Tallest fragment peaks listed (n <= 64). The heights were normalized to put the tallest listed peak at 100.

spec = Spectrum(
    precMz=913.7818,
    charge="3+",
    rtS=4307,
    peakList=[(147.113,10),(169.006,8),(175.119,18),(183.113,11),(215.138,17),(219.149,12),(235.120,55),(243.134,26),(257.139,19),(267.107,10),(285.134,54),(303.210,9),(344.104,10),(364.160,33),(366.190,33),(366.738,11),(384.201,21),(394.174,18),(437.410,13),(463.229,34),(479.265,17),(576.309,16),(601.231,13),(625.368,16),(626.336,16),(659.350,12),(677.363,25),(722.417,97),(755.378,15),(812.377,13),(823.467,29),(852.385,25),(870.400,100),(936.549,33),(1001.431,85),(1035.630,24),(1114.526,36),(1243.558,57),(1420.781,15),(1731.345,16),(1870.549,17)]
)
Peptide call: HFVLEEDMLEVDC(cam)SVLTPHEVLK (0.99)
PTMs: carbamidomethylation on C13
Error: -2.2 ppm
Bond coverage: 14 of 22
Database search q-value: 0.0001
Taxon: Madurella mycetomatis
Assigned peaks:
147.113	y1
215.138	int. LT
235.120	int. PH
243.134	int. LE
257.139	a2
267.107	int. HE
285.134	b2
364.160	int. PHE
366.190	b3-H2O
384.201	b3
463.229	int. PHEV
625.368	y5
626.336	b5
722.417	y6
755.378	b6
823.467	y7
852.385	b7-H2O
870.400	b7
936.549	y8
1001.431	b8
1035.630	y9
1114.526	b9
1243.558	b10

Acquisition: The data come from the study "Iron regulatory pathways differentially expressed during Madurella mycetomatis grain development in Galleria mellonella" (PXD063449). Organism: Madurella mycetomatis. Experimental condition: strain: MM55; material: mycelia; treatment: iron limitation; time: 7 days; medium: iron-deplete yeast nitrogen base with glucose and glutamine, pH 6.5; extract: SDS lysate, FASP tryptic digest. Protease used: trypsin. Fragmentation: HCD; instrument: Q Exactive.